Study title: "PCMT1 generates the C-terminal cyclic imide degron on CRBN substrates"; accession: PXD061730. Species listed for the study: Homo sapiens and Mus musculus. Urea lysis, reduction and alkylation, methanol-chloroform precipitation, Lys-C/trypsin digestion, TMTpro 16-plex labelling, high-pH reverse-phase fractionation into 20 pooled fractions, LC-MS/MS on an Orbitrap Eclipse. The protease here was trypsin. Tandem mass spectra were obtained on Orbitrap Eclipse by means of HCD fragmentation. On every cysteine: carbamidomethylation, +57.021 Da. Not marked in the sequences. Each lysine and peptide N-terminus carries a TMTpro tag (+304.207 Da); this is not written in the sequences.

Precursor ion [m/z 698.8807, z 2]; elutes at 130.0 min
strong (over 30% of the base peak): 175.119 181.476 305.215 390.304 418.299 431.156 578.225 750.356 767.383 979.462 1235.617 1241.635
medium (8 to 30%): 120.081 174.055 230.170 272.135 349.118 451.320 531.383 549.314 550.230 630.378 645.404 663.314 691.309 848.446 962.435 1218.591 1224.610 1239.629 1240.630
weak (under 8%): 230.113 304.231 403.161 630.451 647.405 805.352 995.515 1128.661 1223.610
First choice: IPDW(diox)FLNR
Est. probability: 90%
Runners-up: -
Calculated mass: 1395.7471 Da | Share of listed intensity explained: 64% | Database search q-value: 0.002
What each peak is: y5-NH3 750.356, y5 767.383, b1 418.299, y7 979.462, internal PDW(diox) 431.156, a1 390.304, internal PDW(diox)F 578.225, intact tag 305.215, y1 175.119, b4 848.446, y7-NH3 962.435, y2-NH3 272.135, internal PDW(diox)FL 691.309, immonium F 120.081, y4 549.314, b3 630.378, internal PDW(diox)FLN 805.352, b5 995.515